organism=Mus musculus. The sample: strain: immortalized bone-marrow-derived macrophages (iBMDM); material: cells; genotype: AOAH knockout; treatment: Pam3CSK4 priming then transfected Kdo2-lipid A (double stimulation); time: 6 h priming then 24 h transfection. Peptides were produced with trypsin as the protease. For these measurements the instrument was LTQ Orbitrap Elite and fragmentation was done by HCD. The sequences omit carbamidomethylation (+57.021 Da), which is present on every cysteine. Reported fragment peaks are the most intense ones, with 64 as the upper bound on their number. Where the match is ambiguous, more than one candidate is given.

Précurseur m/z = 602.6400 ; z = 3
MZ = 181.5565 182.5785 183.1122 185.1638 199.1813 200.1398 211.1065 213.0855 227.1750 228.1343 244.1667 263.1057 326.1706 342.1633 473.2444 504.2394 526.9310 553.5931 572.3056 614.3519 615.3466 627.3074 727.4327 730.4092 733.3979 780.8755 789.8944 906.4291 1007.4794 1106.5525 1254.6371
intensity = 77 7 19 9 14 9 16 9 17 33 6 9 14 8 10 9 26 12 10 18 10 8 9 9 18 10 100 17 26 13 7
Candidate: LNPDLFVTGSYDHTVK
Confidence: fairly confident, 90%
Modified residues: none
Chemical formula: C82H124N20O26
Intensity explained: 54%
Backbone bonds with an ion: 6 of 15
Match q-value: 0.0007
Protein match: U3 small nucleolar RNA-associated protein 15 homolog (Utp15, Q8C7V3)
Measured neutral mass: 1804.898 Da
Order not shown by the fragments: L1-N2, P3-L5, G9-T14, V15-K16
Fragment matches: 906.4291 y8, 1007.4794 y9 +T, 504.2394 y9²⁺, 1106.5525 y10 +V, 627.3074 y11²⁺ +F, 789.8944 y14²⁺ +PDL, 526.9310 y14³⁺, 228.1343 b2 +LN, 780.8755 b14²⁺, 211.1065 b2-NH3, 200.1398 a2, 213.0855 internal-PD, 326.1706 internal-PDL, 572.3056 internal-PDLFV